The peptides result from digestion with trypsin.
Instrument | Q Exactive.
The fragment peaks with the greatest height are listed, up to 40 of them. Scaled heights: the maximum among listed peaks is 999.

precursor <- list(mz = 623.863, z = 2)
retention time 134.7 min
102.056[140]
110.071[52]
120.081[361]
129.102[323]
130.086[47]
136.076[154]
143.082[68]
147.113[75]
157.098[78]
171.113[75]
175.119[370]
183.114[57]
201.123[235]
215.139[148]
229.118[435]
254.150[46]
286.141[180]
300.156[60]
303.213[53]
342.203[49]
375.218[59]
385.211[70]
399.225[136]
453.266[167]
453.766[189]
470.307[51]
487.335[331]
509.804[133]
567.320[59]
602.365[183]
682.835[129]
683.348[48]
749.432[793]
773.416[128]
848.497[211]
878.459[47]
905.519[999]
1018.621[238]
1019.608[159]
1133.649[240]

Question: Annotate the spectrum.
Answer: 175.119 [y1 +R]; 303.213 [y2 +K]; 487.335 [y4 +AL]; 602.365 [y5 +D]; 749.432 [y6 +F]; 375.218 [y6^2]; 848.497 [y7 +V]; 905.519 [y8 +G]; 453.266 [y8^2]; 1018.621 [y9 +I]; 509.804 [y9^2]; 1133.649 [y10 +D]; 567.320 [y10^2]; 229.118 [b2 +ID]; 342.203 [b3 +I]; 399.225 [b4 +G]; 470.307 [y4-NH3]; 201.123 [a2]; 129.102 [internal-GV-CO]; 157.098 [internal-GV]; 171.113 [internal-IG]; 286.141 [internal-DIG]; 300.156 [internal-DAL]; 385.211 [internal-DIGV]; 120.081 [F immonium]; 453.766 [y8^2 M+1]

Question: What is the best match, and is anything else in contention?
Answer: IDIGVFDALKR
Certainty: very high
Close rivals: none close

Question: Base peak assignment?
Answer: m/z 905.519, ion y8, the last 8 residues (GVFDALKR), charge 1+.